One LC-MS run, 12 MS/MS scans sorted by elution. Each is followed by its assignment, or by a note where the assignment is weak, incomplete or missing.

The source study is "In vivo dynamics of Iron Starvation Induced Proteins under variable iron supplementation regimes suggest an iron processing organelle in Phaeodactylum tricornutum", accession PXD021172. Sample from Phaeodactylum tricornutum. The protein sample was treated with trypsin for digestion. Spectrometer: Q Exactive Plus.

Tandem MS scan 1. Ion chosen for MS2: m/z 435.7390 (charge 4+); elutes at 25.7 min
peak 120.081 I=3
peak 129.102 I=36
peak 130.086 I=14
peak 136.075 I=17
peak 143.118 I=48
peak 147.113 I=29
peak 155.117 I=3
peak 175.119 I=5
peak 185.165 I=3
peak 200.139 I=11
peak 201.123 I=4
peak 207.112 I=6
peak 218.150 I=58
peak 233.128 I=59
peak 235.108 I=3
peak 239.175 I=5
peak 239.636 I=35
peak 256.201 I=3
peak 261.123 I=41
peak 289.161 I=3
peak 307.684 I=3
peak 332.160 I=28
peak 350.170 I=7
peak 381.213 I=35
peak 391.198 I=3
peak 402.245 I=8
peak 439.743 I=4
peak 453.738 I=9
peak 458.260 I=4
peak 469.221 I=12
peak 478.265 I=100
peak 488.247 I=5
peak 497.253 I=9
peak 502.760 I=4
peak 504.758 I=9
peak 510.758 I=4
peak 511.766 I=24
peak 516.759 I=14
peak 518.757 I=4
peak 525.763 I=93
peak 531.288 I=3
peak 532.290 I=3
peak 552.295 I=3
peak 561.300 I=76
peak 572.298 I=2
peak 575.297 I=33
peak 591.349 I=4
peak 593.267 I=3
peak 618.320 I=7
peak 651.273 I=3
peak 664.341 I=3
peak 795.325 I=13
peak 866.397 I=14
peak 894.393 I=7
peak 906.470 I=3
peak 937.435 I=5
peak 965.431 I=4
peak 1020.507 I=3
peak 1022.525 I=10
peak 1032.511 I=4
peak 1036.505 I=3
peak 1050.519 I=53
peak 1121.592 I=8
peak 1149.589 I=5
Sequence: IK(me)SDRYESGVIPYAK (confidence 85%); alternatively anything else (confidence 15%)
Interpreted peaks: {"129.102": "y1-H2O", "130.086": "y1-NH3", "136.075": "imm. Y", "147.113": "y1", "200.139": "y2-H2O", "201.123": "y2-NH3", "207.112": "YA-CO internal", "218.150": "y2", "233.128": "PY-CO internal", "235.108": "YA internal", "239.175": "b2-NH3", "239.636": "y4(2+)", "256.201": "b2", "261.123": "PY internal", "307.684": "b5(2+)", "332.160": "PYA internal", "381.213": "y3", "453.738": "b7(2+)", "458.260": "b4", "478.265": "y4", "488.247": "b8-H2O(2+)", "497.253": "b8(2+)", "516.759": "b9-H2O(2+)", "525.763": "b9(2+)", "575.297": "b10(2+)", "591.349": "y5", "906.470": "b7", "1022.525": "a9", "1032.511": "b9-H2O", "1050.519": "b9", "1121.592": "a10", "1149.589": "b10"}

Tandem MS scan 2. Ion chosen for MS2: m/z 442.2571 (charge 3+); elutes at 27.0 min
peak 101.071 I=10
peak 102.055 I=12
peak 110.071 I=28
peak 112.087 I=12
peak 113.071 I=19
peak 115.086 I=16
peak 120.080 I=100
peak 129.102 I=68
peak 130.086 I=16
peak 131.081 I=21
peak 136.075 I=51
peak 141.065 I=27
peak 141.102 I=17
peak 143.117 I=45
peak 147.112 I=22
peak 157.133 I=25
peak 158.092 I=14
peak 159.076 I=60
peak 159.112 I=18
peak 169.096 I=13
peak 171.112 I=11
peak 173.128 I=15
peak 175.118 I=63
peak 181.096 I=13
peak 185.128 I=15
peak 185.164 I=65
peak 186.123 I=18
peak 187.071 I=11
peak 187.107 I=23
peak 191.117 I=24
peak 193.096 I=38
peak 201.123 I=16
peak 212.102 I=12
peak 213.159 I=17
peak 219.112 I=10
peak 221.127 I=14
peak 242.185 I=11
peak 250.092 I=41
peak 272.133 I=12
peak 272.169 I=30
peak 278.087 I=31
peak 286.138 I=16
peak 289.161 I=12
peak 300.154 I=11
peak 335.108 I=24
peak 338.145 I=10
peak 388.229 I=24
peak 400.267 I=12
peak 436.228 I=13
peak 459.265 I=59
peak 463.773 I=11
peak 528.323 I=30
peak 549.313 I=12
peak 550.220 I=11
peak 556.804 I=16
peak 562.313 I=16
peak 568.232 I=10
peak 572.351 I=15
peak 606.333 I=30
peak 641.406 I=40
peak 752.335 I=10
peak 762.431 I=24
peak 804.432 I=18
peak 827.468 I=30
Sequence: VLADVE(cam)IQKPR (confidence 90%)
Interpreted peaks: {"101.071": "imm. Q", "112.087": "imm. R-NH3", "158.092": "y1-NH3", "175.118": "y1", "185.164": "a2", "213.159": "b2", "272.169": "y2", "286.138": "ADV internal", "300.154": "LAD internal", "400.267": "y3", "463.773": "y7(2+)", "528.323": "y4", "556.804": "y9(2+)", "641.406": "y5", "827.468": "y6"}

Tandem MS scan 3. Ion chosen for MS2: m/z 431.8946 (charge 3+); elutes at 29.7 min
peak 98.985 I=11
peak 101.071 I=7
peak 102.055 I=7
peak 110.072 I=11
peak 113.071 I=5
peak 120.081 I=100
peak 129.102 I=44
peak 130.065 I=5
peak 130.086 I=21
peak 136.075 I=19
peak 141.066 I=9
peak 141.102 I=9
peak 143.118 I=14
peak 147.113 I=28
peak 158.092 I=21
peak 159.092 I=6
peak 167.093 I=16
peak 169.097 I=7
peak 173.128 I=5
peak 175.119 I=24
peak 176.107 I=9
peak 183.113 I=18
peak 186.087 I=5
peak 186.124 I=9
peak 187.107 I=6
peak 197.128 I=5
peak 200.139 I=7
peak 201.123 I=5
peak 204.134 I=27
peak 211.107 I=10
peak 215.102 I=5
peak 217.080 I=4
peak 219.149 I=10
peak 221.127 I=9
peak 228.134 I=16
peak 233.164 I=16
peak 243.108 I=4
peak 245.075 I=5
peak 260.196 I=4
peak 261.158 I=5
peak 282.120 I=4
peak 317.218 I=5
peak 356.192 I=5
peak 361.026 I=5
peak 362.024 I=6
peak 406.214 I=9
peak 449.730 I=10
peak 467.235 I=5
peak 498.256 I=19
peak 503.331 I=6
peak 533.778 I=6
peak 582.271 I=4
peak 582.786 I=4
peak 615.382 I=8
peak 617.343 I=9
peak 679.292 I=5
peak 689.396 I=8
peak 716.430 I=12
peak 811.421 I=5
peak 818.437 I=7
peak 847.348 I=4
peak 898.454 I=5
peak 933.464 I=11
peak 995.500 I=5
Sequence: LNAPSH(cam)WNLGK (confidence 90%)
Interpreted peaks: {"110.072": "imm. H", "129.102": "y1-H2O", "130.086": "y1-NH3", "147.113": "y1", "159.092": "imm. W", "186.124": "y2-H2O", "187.107": "y2-NH3", "200.139": "a2", "204.134": "y2", "211.107": "b2-NH3", "228.134": "b2", "317.218": "y3", "406.214": "y6(2+)", "449.730": "y7(2+)", "498.256": "y8(2+)", "533.778": "y9(2+)", "617.343": "y5", "679.292": "PSH(cam)WN internal", "811.421": "y6", "898.454": "y7", "995.500": "y8"}

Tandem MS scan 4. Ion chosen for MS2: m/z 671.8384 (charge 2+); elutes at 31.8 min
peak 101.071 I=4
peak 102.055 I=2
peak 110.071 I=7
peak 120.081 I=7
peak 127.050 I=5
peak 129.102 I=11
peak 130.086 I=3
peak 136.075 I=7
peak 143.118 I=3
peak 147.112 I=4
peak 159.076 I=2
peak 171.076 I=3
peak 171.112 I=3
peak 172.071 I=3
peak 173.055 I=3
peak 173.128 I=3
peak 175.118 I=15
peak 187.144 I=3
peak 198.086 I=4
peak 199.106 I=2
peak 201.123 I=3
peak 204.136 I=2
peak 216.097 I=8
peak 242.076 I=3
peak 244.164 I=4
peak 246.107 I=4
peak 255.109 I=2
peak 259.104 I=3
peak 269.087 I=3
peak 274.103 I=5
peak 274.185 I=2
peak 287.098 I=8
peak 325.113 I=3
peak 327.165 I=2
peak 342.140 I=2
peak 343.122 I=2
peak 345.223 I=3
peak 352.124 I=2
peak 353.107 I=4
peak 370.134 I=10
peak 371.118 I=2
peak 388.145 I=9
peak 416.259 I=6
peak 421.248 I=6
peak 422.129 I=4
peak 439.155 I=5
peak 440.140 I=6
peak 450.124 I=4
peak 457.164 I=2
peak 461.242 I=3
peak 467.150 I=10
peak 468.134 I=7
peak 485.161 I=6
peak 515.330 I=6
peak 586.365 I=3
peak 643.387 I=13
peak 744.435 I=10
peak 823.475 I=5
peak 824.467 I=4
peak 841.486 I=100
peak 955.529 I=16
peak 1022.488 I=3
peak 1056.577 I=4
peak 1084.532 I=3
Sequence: N(deam)GNTNPTGAVAAVR (confidence 90%); alternatively NGN(deam)TNPTGAVAAVR (confidence 10%)
Positional isomers that this scan does not fully resolve.
Interpreted peaks (best match): {"143.118": "AV-CO internal", "159.076": "TG internal", "171.112": "AV internal", "172.071": "GN internal", "173.055": "b2", "175.118": "y1", "198.086": "NT-H2O internal", "199.106": "PT internal", "216.097": "NT internal", "259.104": "a3", "269.087": "b3-H2O", "274.185": "y2", "287.098": "b3", "327.165": "PTGA internal", "345.223": "y3", "370.134": "b4-H2O", "371.118": "b4-NH3", "388.145": "b4", "416.259": "y4", "421.248": "y9(2+)", "485.161": "b5-NH3", "515.330": "y5", "586.365": "y6", "643.387": "y7", "744.435": "y8", "823.475": "y9-H2O", "824.467": "y9-NH3", "841.486": "y9", "955.529": "y10", "1056.577": "y11"}

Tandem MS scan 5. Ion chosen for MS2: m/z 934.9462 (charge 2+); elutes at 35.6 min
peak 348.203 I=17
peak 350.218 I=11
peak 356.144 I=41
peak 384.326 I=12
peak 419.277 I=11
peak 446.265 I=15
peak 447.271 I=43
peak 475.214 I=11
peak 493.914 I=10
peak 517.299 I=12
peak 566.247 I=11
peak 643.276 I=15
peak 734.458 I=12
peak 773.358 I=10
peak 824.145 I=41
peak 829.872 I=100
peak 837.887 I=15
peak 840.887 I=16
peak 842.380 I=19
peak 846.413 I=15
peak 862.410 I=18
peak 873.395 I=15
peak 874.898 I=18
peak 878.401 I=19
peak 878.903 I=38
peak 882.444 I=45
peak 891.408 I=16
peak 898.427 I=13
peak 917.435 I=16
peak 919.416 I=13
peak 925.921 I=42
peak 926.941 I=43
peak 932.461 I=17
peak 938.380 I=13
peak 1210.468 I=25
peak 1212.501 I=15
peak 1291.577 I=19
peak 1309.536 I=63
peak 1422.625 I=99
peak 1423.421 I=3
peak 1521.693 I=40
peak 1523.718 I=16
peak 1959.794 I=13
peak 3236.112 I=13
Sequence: IPHVIVC(cam)GH(ox)YEC(cam)GGVR (confidence 35%); alternatively anything else (confidence 65%)
Interpreted peaks: {"348.203": "b3", "350.218": "HVI internal", "419.277": "a4", "447.271": "b4", "829.872": "y14(2+)", "878.401": "y15(2+)", "878.903": "y15(2+) iso1", "1210.468": "y10", "1309.536": "y11", "1422.625": "y12", "1521.693": "y13"}

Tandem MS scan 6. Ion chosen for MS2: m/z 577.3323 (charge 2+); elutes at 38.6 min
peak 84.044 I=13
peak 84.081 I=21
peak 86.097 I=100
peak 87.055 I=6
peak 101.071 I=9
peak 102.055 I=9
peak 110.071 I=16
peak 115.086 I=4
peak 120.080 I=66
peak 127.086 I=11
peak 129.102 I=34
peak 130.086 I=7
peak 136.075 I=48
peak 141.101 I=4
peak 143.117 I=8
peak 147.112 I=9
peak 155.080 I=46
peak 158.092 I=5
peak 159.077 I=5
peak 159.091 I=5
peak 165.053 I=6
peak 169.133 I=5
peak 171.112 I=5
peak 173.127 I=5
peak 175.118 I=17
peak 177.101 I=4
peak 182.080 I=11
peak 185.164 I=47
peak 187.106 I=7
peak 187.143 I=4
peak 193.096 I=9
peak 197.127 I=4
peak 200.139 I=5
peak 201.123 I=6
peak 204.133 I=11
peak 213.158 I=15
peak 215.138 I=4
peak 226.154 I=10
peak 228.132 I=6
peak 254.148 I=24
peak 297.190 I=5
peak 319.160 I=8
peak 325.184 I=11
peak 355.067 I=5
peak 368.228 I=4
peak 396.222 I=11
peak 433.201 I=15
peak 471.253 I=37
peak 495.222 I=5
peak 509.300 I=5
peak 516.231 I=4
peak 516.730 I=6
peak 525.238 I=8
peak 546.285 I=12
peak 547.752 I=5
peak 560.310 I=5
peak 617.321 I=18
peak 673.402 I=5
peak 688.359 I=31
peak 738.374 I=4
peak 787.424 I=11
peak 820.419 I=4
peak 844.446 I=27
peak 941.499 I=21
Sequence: VLPGVAALND(cam)K (confidence 75%); alternatively anything else (confidence 25%)
Interpreted peaks: {"84.081": "imm. K-NH3", "86.097": "imm. L/I", "87.055": "imm. N", "129.102": "y1-H2O", "130.086": "y1-NH3", "147.112": "y1", "185.164": "a2", "213.158": "b2", "228.132": "GVA internal", "254.148": "PGV internal", "319.160": "y2", "325.184": "PGVA internal", "396.222": "PGVAA internal", "433.201": "y3", "471.253": "y9(2+)", "546.285": "y4", "617.321": "y5", "688.359": "y6", "787.424": "y7", "844.446": "y8", "941.499": "y9"}

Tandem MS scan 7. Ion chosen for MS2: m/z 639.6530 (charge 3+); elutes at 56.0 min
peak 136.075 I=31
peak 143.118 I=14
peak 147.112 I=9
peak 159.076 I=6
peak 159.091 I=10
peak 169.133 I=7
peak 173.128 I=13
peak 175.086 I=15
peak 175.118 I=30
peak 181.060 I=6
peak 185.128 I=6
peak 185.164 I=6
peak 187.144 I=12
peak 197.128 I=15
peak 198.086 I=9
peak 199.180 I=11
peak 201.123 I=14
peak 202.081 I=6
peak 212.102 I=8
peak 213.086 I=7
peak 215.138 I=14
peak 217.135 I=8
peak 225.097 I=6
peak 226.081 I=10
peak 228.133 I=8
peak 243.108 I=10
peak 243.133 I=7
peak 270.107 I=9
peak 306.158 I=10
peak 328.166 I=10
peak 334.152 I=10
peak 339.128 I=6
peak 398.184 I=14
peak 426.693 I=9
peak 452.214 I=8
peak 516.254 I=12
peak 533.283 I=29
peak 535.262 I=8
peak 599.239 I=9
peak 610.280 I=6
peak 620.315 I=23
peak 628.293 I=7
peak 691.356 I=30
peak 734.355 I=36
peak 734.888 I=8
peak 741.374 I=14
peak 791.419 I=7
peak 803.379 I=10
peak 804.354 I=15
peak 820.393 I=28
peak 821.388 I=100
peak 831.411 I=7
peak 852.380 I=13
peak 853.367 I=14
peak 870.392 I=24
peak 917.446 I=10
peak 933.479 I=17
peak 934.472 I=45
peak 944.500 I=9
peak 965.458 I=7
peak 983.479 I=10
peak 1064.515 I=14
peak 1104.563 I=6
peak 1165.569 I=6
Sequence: QNPN(deam)GSITGIISNSPNFR (confidence 95%)
Interpreted peaks: {"159.076": "TG internal", "173.128": "SI-CO internal", "175.118": "y1", "187.144": "IT-CO internal", "197.128": "IT-H2O internal", "201.123": "SI internal", "202.081": "SN internal", "212.102": "NP internal", "213.086": "PN(deam) internal", "215.138": "IT internal", "225.097": "b2-H2O", "226.081": "b2-NH3", "243.108": "b2", "270.107": "PN(deam)G internal", "516.254": "y4-NH3", "533.283": "y4", "599.239": "b6", "620.315": "y5", "734.355": "y6", "803.379": "y7-H2O", "804.354": "y7-NH3", "821.388": "y7", "852.380": "b9-H2O", "853.367": "b9-NH3", "870.392": "b9", "917.446": "y8-NH3", "934.472": "y8", "965.458": "b10-H2O", "983.479": "b10"}

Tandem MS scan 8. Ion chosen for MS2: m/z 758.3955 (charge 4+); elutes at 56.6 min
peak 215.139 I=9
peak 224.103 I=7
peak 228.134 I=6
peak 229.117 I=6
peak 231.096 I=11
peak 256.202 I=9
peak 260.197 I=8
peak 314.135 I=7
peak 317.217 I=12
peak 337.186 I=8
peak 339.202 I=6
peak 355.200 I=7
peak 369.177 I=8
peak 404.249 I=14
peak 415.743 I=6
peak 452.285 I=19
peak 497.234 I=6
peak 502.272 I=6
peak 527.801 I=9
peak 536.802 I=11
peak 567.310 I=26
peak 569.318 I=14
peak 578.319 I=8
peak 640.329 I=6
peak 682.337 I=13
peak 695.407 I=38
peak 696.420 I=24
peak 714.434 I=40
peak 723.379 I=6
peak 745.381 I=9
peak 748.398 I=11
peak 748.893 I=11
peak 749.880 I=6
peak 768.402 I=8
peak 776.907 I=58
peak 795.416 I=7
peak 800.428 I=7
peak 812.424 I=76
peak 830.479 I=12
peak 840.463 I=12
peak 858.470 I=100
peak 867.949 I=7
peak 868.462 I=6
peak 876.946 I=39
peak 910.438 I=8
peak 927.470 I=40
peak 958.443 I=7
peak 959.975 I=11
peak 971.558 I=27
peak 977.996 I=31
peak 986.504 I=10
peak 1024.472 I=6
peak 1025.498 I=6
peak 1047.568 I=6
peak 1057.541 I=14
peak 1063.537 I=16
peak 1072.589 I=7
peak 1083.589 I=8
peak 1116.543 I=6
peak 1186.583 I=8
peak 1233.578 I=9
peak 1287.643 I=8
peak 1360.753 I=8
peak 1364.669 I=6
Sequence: (cam)-IAM(ox)LAVAGYLTTEAGYRLPGNIDYSGLK (confidence 55%); alternatively anything else (confidence 45%)
Interpreted peaks: {"228.134": "VAG internal", "260.197": "y2", "317.217": "y3", "404.249": "y4", "497.234": "PGNID internal", "502.272": "b4", "567.310": "y5", "682.337": "y6", "748.398": "y13(2+)", "768.402": "y14-NH3(2+)", "776.907": "y14(2+)", "795.416": "y7", "800.428": "b8", "812.424": "y15(2+)", "867.949": "y16-H2O(2+)", "876.946": "y16(2+)", "927.470": "y17(2+)", "977.996": "y18(2+)", "1063.537": "y10"}

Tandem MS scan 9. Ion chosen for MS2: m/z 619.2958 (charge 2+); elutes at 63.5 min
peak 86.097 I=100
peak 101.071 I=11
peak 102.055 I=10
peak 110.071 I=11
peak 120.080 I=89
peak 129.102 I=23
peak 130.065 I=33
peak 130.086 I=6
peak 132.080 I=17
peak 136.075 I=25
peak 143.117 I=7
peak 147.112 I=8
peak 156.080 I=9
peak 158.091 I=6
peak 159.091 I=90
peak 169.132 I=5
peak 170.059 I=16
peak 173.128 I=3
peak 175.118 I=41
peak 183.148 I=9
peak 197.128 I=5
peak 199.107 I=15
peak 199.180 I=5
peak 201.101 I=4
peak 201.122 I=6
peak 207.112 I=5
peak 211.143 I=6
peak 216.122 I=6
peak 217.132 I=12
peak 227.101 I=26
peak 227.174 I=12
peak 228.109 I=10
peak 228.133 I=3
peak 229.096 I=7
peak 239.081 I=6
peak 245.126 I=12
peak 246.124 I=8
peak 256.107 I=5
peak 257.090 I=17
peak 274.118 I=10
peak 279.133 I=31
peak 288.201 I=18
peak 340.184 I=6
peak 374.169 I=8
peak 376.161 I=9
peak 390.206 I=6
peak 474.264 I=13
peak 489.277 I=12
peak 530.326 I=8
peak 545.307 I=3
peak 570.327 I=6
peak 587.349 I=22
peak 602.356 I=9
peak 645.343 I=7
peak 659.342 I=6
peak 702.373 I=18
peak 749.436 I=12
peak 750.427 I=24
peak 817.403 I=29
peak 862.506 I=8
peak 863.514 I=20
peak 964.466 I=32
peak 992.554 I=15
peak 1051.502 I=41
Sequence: WSFDDIE(cam)IR (confidence 75%); alternatively anything else (confidence 25%)
Interpreted peaks: {"86.097": "imm. L/I", "120.080": "imm. F", "158.091": "y1-NH3", "159.091": "imm. W", "175.118": "y1", "246.124": "a2", "256.107": "b2-H2O", "274.118": "b2", "288.201": "y2", "474.264": "y3", "570.327": "y4-NH3", "587.349": "y4", "702.373": "y5", "817.403": "y6", "964.466": "y7", "1051.502": "y8"}

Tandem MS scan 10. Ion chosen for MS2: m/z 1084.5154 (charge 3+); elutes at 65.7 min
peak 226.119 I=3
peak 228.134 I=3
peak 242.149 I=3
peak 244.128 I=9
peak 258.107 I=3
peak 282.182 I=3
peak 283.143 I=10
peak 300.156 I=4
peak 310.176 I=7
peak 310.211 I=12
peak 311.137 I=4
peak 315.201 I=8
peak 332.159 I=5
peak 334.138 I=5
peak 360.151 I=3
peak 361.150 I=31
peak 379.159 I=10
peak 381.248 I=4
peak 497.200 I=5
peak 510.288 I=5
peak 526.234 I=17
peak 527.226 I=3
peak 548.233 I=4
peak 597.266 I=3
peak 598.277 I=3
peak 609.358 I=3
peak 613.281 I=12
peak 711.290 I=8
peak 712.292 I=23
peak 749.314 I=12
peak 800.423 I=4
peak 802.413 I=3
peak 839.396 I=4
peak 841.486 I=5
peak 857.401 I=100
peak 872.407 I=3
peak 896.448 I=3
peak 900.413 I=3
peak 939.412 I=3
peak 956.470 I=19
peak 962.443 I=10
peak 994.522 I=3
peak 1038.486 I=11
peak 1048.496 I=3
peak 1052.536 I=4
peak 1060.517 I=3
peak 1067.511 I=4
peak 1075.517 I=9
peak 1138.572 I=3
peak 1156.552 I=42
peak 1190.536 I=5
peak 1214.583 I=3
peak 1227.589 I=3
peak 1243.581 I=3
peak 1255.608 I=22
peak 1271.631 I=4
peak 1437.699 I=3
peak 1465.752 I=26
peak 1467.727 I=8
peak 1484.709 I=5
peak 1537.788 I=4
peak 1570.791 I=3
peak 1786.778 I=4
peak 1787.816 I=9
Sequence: (cam)-ASYFADINVSGM(ox)KEEAPIVAEVPFSSEYK (confidence 40%); alternatively anything else (confidence 60%)
Interpreted peaks: {"226.119": "VSG-H2O internal", "228.134": "IN internal", "244.128": "VSG internal", "282.182": "API internal", "283.143": "YF-CO internal", "300.156": "ADI internal", "310.176": "y2", "310.211": "PIV internal", "311.137": "YF internal", "332.159": "PFS internal", "334.138": "FAD internal", "361.150": "b3-H2O", "379.159": "b3", "381.248": "APIV internal", "497.200": "YFAD internal", "510.288": "PIVAE internal", "526.234": "b4", "548.233": "PFSSE internal", "597.266": "b5", "609.358": "PIVAEV internal", "613.281": "y5", "712.292": "b6", "839.396": "y7-H2O", "857.401": "y7", "939.412": "b8", "956.470": "y8", "1038.486": "b9", "1048.496": "b19(2+)", "1067.511": "y9-H2O", "1075.517": "b20-NH3(2+)", "1156.552": "y10", "1255.608": "y11", "1465.752": "y13", "1786.778": "b16"}

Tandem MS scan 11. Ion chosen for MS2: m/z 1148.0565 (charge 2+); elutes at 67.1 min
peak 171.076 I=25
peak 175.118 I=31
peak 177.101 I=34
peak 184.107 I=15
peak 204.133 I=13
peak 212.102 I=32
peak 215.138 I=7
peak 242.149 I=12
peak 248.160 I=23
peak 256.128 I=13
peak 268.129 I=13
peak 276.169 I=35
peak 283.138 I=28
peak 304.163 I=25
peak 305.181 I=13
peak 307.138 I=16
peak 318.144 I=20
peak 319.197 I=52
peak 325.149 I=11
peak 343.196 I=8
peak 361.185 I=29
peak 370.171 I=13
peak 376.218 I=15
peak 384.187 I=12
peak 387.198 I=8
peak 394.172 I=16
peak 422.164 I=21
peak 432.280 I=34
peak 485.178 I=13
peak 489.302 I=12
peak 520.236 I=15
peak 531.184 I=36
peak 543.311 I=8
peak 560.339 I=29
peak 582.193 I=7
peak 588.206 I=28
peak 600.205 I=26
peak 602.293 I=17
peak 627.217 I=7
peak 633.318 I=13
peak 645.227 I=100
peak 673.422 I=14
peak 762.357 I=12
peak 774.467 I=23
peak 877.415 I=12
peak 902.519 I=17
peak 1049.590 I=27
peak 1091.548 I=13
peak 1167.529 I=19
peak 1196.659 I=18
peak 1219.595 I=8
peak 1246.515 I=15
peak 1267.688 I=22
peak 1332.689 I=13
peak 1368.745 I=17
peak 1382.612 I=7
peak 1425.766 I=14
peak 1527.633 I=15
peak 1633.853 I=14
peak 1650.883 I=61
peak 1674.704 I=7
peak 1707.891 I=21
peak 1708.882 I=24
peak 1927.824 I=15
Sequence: (cam)-GPTGC(cam)DPGQTAFFQTLQIATK (confidence 70%); alternatively anything else (confidence 30%)
Interpreted peaks: {"184.107": "a2", "212.102": "b2", "215.138": "TL internal", "242.149": "LQ internal", "248.160": "y2", "256.128": "PTG internal", "283.138": "PGQ internal", "319.197": "y3", "343.196": "QTL internal", "370.171": "b4", "384.187": "PGQT internal", "432.280": "y4", "531.184": "PTGC(cam)D internal", "543.311": "y5-NH3", "560.339": "y5", "602.293": "PGQTAF internal", "627.217": "b6-H2O", "645.227": "b6", "673.422": "y6", "774.467": "y7", "902.519": "y8", "1049.590": "y9", "1196.659": "y10", "1246.515": "b12", "1267.688": "y11", "1368.745": "y12", "1633.853": "y15-NH3", "1650.883": "y15"}

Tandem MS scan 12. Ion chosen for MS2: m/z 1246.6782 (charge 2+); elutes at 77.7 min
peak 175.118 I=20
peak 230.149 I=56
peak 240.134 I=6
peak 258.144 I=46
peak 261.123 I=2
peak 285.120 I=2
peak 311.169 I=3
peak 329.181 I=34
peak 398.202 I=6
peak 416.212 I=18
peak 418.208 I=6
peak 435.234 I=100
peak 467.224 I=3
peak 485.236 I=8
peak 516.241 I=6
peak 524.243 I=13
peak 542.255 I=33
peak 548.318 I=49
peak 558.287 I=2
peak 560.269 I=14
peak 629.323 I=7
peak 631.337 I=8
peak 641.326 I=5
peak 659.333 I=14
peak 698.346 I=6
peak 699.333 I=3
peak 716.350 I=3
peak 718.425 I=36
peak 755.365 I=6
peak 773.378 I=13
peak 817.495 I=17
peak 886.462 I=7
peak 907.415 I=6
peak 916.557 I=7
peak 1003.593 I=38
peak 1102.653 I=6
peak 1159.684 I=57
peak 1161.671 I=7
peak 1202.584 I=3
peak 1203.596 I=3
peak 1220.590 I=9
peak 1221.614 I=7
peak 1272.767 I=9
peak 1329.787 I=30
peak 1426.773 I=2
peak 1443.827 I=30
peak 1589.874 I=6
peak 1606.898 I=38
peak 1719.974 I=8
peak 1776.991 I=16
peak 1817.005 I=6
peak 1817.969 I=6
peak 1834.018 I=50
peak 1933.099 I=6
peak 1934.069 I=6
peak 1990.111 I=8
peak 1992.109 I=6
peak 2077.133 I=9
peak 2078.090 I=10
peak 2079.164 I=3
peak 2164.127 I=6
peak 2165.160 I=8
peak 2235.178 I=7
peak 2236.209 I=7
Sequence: (cam)-TVASSGVGGLYNGIGVSVVGIIPYR (confidence 60%); alternatively anything else (confidence 40%)
Interpreted peaks: {"175.118": "y1", "230.149": "a2", "240.134": "b2-H2O", "258.144": "b2", "261.123": "PY internal", "311.169": "b3-H2O", "329.181": "b3", "398.202": "b4-H2O", "416.212": "b4", "418.208": "y3-NH3", "435.234": "y3", "485.236": "b5-H2O", "542.255": "b6-H2O", "548.318": "y4", "560.269": "b6", "631.337": "a7", "641.326": "b7-H2O", "659.333": "b7", "698.346": "b8-H2O", "716.350": "b8", "718.425": "y6", "755.365": "b9-H2O", "773.378": "b9", "817.495": "y7", "886.462": "b10", "916.557": "y8", "1003.593": "y9", "1102.653": "y10", "1159.684": "y11", "1202.584": "b13-H2O", "1203.596": "b13-H2O iso1", "1220.590": "b13", "1272.767": "y12", "1329.787": "y13", "1443.827": "y14", "1589.874": "y15-NH3", "1606.898": "y15", "1719.974": "y16", "1776.991": "y17", "1817.005": "y18-NH3", "1834.018": "y18", "1933.099": "y19", "1990.111": "y20", "2077.133": "y21"}